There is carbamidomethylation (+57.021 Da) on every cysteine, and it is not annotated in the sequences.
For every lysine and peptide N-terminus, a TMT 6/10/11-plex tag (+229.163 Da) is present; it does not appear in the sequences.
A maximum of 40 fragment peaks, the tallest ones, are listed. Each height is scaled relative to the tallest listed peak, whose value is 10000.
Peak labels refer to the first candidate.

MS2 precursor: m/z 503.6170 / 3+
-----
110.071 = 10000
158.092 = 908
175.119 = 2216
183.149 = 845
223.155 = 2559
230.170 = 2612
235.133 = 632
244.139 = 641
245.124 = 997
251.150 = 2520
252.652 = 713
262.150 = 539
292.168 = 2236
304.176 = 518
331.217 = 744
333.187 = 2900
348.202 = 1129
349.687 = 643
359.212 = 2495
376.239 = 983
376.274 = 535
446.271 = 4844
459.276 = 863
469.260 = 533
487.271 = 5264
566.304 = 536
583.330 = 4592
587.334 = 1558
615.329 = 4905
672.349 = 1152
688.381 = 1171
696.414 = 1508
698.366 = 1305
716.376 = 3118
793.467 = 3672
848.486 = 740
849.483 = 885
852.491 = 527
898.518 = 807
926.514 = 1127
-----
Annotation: 175.12: y1, 262.15: y2, 333.19: y3, 446.27: y4, 583.33: y5, 292.17: y5^2, 696.41: y6, 793.47: y7, 359.21: b1, 487.27: b2, 615.33: b3, 716.38: b4, 926.51: b6, 158.09: y1-NH3, 244.14: y2-H2O, 245.12: y2-NH3, 566.30: y5-NH3, 469.26: b2-H2O, 698.37: b4-H2O, 331.22: a1, 459.28: a2, 587.33: a3, 688.38: a4, 898.52: a6, 223.16: internal-LH-CO, 251.15: internal-LH, 348.20: internal-PLH, 110.07: H immonium, 230.17: cleaved tag
Ranking: {"EQQTPLHIASR": 0.99}
Mods: only the fixed ones | Calculated mass: 1507.8310 Da | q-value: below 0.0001 | Order not fixed by the main ion series: none

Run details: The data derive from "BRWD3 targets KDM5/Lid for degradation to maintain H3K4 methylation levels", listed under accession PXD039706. Sample organism: Drosophila melanogaster. Sample details: material: embryos; time: 18-24 h after egg laying; extract: anti-HA immunoprecipitation; mixed conditions: BRWD3-HA IP and Oregon-R control IP, 3 replicates each. Enzymatic digestion was performed using trypsin. Spectra from Orbitrap Fusion, fragmentation method HCD.